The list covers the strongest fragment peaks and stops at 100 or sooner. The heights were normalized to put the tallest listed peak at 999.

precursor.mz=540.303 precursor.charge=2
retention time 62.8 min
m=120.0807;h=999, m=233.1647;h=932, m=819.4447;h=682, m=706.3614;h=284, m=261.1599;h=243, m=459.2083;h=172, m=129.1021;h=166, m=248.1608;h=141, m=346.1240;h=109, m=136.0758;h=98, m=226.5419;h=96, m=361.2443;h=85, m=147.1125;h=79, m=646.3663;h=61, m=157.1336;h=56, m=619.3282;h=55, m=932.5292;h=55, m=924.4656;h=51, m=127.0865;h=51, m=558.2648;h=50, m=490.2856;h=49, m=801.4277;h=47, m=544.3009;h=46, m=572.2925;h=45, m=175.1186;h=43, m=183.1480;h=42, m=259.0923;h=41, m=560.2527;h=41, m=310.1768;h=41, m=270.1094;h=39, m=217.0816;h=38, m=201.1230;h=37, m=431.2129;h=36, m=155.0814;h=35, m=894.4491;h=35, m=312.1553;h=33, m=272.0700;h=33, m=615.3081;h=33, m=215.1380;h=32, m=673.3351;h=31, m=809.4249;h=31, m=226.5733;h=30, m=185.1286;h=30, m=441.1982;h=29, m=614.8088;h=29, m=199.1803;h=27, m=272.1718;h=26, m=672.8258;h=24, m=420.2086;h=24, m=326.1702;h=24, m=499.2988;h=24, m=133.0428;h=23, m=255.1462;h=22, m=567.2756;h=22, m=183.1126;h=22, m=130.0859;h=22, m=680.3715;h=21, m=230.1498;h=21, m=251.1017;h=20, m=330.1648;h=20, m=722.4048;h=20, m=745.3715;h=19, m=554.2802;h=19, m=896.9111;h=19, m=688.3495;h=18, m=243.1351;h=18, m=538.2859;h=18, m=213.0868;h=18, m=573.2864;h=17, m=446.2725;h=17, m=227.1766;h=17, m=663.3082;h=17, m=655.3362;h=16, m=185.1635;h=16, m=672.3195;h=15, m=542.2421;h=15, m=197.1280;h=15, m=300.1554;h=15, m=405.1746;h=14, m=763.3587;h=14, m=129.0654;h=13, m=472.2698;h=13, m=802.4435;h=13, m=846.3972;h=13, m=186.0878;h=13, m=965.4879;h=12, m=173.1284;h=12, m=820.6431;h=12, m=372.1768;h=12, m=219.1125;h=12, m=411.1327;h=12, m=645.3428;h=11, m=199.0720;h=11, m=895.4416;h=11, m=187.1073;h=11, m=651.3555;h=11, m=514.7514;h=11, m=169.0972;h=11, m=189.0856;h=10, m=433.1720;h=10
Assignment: FILSEEITK
Reliability: 99%
Calculated monoisotopic mass: 1078.5910 Da | Bonds covered: 8 of 8 | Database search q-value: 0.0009 | Order not shown by the fragments: none
Explained peaks: 120.0807 imm F; 129.1021 y1-H2O; 130.0859 y1-NH3; 147.1125 y1; 173.1284 int(LS-CO); 183.1126 int(LS-H2O); 189.0856 int(SE-CO); 197.1280 int(IT-H2O); 199.0720 int(SE-H2O); 199.1803 int(IL-CO); 201.1230 int(LS); 215.1380 int(IT); 217.0816 int(SE); 227.1766 int(IL); 230.1498 y2-H2O; 233.1647 a2; 243.1351 int(EI); 248.1608 y2; 259.0923 int(EE); 261.1599 b2; 312.1553 int(LSE-H2O); 330.1648 int(LSE); 346.1240 int(SEE); 361.2443 y3; 372.1768 int(EEI); 459.2083 int(LSEE); 490.2856 y4; 619.3282 y5; 688.3495 y6-H2O; 706.3614 y6; 801.4277 y7-H2O; 819.4447 y7; 932.5292 y8
Another precursor seems to contribute: LADVLFGSEK, 2+, precursor 539.79. Ions: 185.1286 b2; 300.1554 b3; 420.2086 y4; 567.2756 y5; 965.4879 y9

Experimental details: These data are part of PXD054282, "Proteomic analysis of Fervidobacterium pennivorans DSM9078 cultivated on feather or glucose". Sample: Fervidobacterium pennivorans DSM 9078. Conditions of this sample: strain: DSM 9078; genome: CP003260. Digestion enzyme: trypsin. Note that the instrument was Orbitrap Exploris 480.